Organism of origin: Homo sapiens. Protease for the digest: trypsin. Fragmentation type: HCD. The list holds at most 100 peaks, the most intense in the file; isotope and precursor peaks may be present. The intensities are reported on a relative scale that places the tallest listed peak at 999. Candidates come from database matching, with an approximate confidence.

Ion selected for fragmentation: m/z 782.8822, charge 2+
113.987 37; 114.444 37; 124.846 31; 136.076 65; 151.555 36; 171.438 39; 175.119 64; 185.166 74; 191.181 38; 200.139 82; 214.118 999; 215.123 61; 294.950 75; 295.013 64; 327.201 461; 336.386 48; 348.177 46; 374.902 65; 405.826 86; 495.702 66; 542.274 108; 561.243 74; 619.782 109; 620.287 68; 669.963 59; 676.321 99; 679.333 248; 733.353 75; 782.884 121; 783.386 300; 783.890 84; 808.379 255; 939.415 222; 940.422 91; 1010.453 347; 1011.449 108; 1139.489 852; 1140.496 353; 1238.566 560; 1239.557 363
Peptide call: VNIVEAMEHFGYR
Reliability: 99%
Next best: none found
Calculated mass: 1563.7504 Da
Error: -0.4 ppm
Intensity explained: 77%
Observed mass: 1563.750 Da
Residues the ladder does not order: F10-Y12
Marked peaks: Y immonium (136.076), y1+ (175.119), b2+ (214.118), b2+ isotope (215.123), b3+ (327.201), y4+ (542.274), y9-H2O++ (561.243), y10++ (619.782), y10++ isotope (620.287), y11++ (676.321), y5+ (679.333), y12++ (733.353), precursor++ (782.884), y6+ (808.379), y7+ (939.415), y7+ isotope (940.422), y8+ (1010.453), y8+ isotope (1011.449), y9+ (1139.489), y9+ isotope (1140.496), y10+ (1238.566)